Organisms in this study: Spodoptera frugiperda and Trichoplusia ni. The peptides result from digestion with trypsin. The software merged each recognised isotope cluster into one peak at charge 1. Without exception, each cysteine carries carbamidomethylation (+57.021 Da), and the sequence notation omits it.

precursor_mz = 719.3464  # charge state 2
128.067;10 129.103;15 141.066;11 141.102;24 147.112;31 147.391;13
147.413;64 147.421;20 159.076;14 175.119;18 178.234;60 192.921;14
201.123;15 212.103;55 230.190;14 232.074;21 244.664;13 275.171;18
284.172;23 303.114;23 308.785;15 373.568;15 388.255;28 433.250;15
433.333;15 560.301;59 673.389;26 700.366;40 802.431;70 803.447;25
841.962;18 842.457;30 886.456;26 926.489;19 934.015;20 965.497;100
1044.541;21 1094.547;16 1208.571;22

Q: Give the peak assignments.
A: 147.11 (y1 +K), 275.17 (y3 +GA), 388.26 (y4 +L), 560.30 (y6 +GD), 673.39 (y7 +L), 802.43 (y8 +E), 965.50 (y9 +Y), 1208.57 (y11 +DQ), 159.08 (b2 +GT), 129.10 (y1-H2O), 201.12 (y2-NH3), 141.07 (b2-H2O), 212.10 (b3-H2O)

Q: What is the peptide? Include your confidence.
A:
1) GTADQYELGDLGAK	0.99

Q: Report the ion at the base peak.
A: Peak m/z 965.497 -> y9: the last 9 residues (YELGDLGAK), charge 1+.

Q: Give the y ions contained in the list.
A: y1, y3, y4, y6, y7, y8, y9 and y11.

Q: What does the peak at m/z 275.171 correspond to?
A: Peak at m/z 275.171, assigned y3: the last 3 residues (GAK), charge 1+.